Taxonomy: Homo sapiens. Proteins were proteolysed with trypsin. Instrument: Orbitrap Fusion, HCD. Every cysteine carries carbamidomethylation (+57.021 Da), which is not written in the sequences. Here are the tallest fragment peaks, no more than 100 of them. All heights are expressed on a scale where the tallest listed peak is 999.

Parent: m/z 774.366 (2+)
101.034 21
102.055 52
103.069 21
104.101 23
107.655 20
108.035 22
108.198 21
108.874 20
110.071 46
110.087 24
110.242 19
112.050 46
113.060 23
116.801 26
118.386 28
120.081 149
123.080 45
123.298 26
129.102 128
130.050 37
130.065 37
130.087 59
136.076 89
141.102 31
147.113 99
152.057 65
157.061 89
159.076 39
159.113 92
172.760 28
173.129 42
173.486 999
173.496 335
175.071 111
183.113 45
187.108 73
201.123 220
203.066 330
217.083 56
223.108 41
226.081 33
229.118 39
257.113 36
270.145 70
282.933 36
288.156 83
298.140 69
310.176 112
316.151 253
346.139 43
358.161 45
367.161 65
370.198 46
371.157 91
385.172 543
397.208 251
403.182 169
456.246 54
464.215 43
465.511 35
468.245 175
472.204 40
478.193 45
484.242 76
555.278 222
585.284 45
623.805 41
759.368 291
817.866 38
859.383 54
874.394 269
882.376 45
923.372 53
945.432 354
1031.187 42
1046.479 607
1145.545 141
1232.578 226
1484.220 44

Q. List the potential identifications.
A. {"SDLSVTADGFSASYK": 0.99}

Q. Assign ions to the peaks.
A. 120.081 is immonium F, 129.102 is y1-H2O, 130.087 is y1-NH3, 136.076 is immonium Y, 147.113 is y1, 159.076 is internal SA, 159.113 is internal SV-CO, 173.129 is internal LS-CO, 175.071 is a2, 183.113 is internal LS-H2O, 187.108 is internal SV, 201.123 is internal LS, 203.066 is b2, 229.118 is internal DL, 288.156 is a3, 298.140 is b3-H2O, 310.176 is y2, 316.151 is b3, 385.172 is b4-H2O, 397.208 is y3, 403.182 is b4, 464.215 is y9-H2O++, 468.245 is y4, 484.242 is b5-H2O, 555.278 is y5, 585.284 is b6-H2O, 759.368 is y7, 874.394 is y8, 945.432 is y9, 1046.479 is y10, 1145.545 is y11, 1232.578 is y12

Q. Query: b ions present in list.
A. b2, b3 and b4.

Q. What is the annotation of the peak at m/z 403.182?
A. m/z: 403.182 | Ion: b4 | Description: the first 4 residues (SDLS), charge 1+